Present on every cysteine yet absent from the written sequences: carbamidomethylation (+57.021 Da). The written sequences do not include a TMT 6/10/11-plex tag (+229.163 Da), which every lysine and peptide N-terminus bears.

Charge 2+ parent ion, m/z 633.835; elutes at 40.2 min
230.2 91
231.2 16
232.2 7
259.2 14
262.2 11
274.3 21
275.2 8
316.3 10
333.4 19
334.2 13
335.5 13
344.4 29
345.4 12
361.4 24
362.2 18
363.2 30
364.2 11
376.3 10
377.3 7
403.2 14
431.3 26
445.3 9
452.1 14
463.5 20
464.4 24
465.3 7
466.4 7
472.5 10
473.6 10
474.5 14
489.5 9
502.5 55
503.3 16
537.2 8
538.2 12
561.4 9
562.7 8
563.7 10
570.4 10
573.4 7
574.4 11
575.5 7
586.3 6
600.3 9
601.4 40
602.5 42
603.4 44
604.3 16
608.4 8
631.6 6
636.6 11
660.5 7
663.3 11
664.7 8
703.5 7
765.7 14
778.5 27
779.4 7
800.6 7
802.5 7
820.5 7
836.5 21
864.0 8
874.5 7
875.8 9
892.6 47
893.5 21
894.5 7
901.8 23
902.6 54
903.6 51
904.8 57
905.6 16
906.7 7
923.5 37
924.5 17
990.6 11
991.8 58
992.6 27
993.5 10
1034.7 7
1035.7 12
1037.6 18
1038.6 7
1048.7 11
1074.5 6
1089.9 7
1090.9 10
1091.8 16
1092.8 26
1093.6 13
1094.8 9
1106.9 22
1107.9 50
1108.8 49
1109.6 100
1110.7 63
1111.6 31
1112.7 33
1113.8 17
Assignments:
489.5 y4
636.6 y5 +F
765.7 y6 +E
836.5 y7 +A
923.5 y8 +S
344.4 b1 +N
431.3 b2 +S
502.5 b3 +A
631.6 b4 +E
778.5 b5 +F
892.6 b6 +N
991.8 b7 +V
1092.8 b8 +T
874.5 b6-H2O
316.3 a1
403.2 a2
474.5 a3
503.3 b3 iso1
779.4 b5 iso1
893.5 b6 iso1
924.5 y8 iso1
992.6 b7 iso1
1093.6 b8 iso1
Best match: NSAEFNVTR (almost certain, 99%)
Molecular formula: C51[13C]4H88N15[15N]O18 | Calculated monoisotopic mass: 1265.6567 Da | Backbone bonds with an ion: 8 of 8 | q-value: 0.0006 | Source protein: Lon protease homolog (PECAL_1P17930, A0A8J2WEL0) | Residues: 408-416 | Neutral mass: 1265.655 Da

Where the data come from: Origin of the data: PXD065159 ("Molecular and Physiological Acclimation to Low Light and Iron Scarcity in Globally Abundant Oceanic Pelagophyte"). Material from Pelagomonas calceolata was analysed. Sample conditions: strain: CCMP1756; material: cells; medium: Aquil synthetic seawater; mixed conditions: iron replete, deplete and resupply at high and low light, day and night, plus pooled reference; fraction: 4. Protein digestion was performed with trypsin. The measurements used LTQ Orbitrap Velos as the mass spectrometer and CID for fragmentation. Fragments were measured at unit resolution, so match them within 0.5 m/z.